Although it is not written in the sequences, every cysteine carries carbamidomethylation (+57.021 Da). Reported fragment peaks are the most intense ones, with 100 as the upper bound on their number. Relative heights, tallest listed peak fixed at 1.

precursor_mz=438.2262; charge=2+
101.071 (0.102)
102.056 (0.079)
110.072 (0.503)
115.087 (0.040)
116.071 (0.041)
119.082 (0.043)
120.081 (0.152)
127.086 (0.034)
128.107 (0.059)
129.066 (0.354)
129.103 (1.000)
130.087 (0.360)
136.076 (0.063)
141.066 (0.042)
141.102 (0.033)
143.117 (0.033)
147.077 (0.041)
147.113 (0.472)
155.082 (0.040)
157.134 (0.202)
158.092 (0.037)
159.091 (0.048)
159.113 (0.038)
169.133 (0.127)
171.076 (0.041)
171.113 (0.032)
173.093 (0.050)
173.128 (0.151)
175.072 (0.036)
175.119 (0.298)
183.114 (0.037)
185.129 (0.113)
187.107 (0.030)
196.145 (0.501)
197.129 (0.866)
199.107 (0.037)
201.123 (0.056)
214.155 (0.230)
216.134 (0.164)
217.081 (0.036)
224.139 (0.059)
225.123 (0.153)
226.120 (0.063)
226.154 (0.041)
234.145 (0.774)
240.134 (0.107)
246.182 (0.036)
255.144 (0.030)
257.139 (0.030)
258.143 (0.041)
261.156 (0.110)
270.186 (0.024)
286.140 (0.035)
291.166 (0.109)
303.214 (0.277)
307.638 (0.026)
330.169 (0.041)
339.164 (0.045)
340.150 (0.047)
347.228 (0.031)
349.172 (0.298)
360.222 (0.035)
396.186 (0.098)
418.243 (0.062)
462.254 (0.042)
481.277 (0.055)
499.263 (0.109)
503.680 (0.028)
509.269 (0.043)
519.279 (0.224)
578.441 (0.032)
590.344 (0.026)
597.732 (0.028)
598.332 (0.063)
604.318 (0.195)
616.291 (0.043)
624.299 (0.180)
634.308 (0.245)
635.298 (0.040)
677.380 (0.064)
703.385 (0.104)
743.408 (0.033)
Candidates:
#1 QIDGIDSK (confidence 0.99)
Monoisotopic mass: 874.4396 Da | Error: -2.0 ppm | Cleavages seen: 6 of 7 | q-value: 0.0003 | Source protein: Fatty acid synthase subunit alpha (cel-1, V5IMT9) | Protein positions: 749-756 | Taxon: Neurospora crassa | Precursor neutral mass: 874.438 Da
Explained peaks:
101.071: a1
129.103: y1-H2O
130.087: y1-NH3
147.113: y1
214.155: a2
216.134: y2-H2O
224.139: b2-H2O
225.123: b2-NH3
234.145: y2
286.140: int IDG
339.164: b3-H2O
340.150: b3-NH3
349.172: y3
396.186: b4-H2O
462.254: y4
509.269: b5-H2O
519.279: y5
616.291: y6-H2O
624.299: b6-H2O
634.308: y6

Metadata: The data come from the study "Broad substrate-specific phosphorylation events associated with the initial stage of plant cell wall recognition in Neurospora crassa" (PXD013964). organism=Neurospora crassa. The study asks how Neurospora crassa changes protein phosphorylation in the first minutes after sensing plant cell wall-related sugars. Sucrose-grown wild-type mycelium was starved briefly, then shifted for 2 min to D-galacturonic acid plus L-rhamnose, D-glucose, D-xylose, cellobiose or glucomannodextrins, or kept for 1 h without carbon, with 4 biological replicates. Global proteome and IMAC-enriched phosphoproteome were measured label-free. Digest: trypsin. The instrument used was Q Exactive.